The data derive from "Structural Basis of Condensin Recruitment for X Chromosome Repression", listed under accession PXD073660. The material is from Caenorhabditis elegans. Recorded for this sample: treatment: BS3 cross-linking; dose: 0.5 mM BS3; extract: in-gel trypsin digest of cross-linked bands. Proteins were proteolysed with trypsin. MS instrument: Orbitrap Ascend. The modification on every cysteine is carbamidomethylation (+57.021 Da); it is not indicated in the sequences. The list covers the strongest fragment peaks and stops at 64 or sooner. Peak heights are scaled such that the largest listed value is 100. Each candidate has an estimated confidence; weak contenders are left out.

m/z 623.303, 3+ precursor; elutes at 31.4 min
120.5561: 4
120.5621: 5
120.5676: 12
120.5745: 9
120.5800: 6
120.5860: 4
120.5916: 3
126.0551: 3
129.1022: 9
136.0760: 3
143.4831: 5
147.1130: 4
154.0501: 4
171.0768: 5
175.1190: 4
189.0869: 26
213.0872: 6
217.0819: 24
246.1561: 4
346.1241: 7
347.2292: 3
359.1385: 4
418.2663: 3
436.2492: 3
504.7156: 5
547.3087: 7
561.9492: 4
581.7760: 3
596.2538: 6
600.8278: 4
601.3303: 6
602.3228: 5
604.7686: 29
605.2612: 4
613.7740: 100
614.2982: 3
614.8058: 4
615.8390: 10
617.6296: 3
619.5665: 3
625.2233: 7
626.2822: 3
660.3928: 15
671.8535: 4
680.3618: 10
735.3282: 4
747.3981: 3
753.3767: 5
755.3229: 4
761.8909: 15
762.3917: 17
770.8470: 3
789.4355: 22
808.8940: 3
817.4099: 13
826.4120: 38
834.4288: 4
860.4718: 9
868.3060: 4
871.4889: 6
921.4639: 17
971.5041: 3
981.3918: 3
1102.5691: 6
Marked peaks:
147.1130 y1
347.2292 y3
418.2663 y4
547.3087 y5
660.3928 y6
789.4355 y7
860.4718 y8
1102.5691 y10
615.8390 y11++
680.3618 y12++
761.8909 y13++
826.4120 y14++
217.0819 b2
346.1241 b3
504.7156 b8++
129.1022 y1-H2O
971.5041 y9-NH3
753.3767 y13-NH3++
817.4099 y14-H2O++
189.0869 a2
617.6296 p-NH3+++
136.0760 immonium Y
762.3917 y13++ isotope
Likeliest peptide: SEEYEKNQAEIEATVK [99%]
Chemical formula: C79H126N20O32
Source protein: Mitotic chromosome and X-chromosome-associated protein mix-1 (mix-1, Q09591)
Location: 764-779
Measured neutral mass: 1866.887 Da
Termini: one end was not made by the enzyme
Order taken from the database: S1-E2, N7-Q8, T14-V15